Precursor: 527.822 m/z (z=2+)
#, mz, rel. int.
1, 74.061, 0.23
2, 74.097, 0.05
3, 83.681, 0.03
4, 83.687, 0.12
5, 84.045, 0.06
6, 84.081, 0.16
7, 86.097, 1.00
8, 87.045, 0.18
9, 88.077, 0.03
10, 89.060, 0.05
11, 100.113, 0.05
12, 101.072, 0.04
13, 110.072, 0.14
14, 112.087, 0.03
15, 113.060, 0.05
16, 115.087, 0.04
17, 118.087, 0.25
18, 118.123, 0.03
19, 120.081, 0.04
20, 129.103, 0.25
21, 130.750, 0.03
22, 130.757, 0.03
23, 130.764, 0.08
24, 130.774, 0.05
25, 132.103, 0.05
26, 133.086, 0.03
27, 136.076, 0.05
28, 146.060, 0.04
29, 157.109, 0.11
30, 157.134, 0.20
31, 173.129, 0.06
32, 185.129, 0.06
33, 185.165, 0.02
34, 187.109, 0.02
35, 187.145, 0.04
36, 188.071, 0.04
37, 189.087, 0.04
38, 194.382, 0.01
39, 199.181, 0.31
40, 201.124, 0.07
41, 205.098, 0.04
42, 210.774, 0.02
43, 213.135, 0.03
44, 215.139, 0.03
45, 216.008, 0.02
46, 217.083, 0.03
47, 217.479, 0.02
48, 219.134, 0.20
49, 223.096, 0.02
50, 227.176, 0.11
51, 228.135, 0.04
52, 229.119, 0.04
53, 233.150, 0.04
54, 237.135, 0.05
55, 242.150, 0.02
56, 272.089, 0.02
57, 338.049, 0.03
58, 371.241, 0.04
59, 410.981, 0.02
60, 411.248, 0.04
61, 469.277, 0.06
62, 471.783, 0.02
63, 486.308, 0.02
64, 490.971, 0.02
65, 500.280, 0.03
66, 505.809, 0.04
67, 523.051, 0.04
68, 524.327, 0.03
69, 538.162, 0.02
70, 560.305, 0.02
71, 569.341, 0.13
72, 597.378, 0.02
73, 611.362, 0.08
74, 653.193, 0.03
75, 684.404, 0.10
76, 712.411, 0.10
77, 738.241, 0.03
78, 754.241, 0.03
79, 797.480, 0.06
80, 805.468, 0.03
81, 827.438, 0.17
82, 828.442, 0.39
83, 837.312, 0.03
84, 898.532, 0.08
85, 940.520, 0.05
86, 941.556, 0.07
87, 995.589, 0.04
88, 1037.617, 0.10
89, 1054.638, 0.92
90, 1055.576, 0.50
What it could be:
* RTLPTPRTL 99%
Modified residues: none
Molecular formula: C46H83N15O13
Calculated monoisotopic mass: 1053.6295 Da
Backbone bonds with an ion: 6 of 8
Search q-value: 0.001
Organism: Homo sapiens
Residues whose order the peaks leave open: P4-T5, P6-R7
What each peak is: [(132.103, "y1"), (233.150, "y2"), (486.308, "y4"), (684.404, "y6"), (797.480, "y7"), (898.532, "y8"), (371.241, "b3"), (569.341, "b5"), (215.139, "y2-H2O"), (469.277, "y4-NH3"), (805.468, "b7-NH3"), (1054.638, "precursor"), (74.061, "immonium T"), (86.097, "immonium L/I"), (112.087, "immonium R-NH3")]

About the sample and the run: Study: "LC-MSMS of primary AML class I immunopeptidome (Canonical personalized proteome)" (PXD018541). Sample species: Homo sapiens. The study sought tumor-specific antigens for an anti-leukemia vaccine by deep profiling of MHC class I-presented peptides from primary acute myeloid leukemia samples of 19 patients. Immunopeptidomes were searched against personalized canonical proteomes derived from each patient's RNA sequencing. One patient sample was expanded as a xenograft tumor in immunodeficient mice. These peptides were analyzed without prior protease digestion. MS instrument: Q Exactive HF.